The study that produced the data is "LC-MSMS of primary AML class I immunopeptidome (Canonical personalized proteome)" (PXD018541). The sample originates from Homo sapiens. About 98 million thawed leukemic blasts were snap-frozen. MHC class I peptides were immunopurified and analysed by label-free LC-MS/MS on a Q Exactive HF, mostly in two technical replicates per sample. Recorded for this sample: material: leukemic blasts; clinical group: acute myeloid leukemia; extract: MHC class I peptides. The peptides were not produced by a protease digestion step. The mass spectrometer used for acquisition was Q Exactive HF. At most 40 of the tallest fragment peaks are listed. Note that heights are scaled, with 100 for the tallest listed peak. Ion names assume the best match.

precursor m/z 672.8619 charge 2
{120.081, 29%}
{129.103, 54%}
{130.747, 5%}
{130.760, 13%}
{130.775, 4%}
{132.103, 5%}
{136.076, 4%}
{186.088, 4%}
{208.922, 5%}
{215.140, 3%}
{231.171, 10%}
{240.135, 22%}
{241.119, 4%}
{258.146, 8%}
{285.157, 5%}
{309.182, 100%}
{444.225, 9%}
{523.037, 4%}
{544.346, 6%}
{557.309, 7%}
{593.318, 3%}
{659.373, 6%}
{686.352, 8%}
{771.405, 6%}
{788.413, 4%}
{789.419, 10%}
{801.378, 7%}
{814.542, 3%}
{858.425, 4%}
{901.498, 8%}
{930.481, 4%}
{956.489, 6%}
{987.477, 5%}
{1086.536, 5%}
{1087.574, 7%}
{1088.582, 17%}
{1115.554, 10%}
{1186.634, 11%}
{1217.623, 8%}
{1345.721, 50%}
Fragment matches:
132.103  y_1
231.171  y_2
240.135  b_2-18
241.119  b_2-17
258.146  b_2
285.157  int(GQV)
444.225  b_3
544.346  y_5
557.309  b_4
659.373  y_6
686.352  b_5
788.413  y_7
801.378  b_6
901.498  y_8
1087.574  y_9
Proposed sequence: KEWLEDKGQVL
How sure: 0.99
Modifications: none; Error: +0.5 ppm; Explained intensity: 24%; Backbone bonds with an ion: 7 of 10; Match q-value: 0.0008; Protein match: Lupus La protein (SSB, P05455); Organism: Homo sapiens; Observed mass: 1343.709 Da; Residues the ladder does not order: K1-E2, K7-Q9